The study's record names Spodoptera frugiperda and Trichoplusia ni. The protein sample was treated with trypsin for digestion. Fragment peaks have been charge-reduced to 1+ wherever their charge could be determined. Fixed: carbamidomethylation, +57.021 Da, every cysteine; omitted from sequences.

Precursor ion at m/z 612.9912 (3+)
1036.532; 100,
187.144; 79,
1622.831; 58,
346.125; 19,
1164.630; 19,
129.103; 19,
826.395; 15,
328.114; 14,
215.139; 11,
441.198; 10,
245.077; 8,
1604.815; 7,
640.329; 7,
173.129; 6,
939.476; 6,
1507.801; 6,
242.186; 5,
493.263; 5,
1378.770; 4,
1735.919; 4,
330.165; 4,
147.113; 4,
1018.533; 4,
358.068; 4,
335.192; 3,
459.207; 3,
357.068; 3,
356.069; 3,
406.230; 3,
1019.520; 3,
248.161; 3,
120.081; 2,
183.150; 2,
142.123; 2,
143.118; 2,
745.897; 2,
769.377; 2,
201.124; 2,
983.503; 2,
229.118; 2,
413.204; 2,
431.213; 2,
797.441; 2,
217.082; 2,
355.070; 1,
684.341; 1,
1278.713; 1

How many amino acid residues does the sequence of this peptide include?
Number of residues: 17.

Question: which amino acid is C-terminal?
Residue: lysine (K).

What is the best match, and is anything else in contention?
1. TIDETLKPIGEFSASTK (99%)

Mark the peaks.
y1 at 147.113, y2 at 248.161, y3 at 335.192, y4 at 406.230, y5 at 493.263, y6 at 640.329, y7 at 769.377, y8 at 826.395, y9 at 939.476, y10 at 1036.532, y11 at 1164.630, y13 at 1378.770, y14 at 1507.801, y15 at 1622.831, y16 at 1735.919, b2 at 215.139, b3 at 330.165, b4 at 459.207, y1-H2O at 129.103, y10-H2O at 1018.533, y14-NH3++ at 745.897, y15-H2O at 1604.815, b4-H2O at 441.198, a2 at 187.144, a4 at 431.213, internal ID-CO at 201.124, internal DE-CO at 217.082, internal ID at 229.118, internal LK at 242.186, internal DE at 245.077, internal DET-H2O at 328.114, internal DET at 346.125, Imm-F at 120.081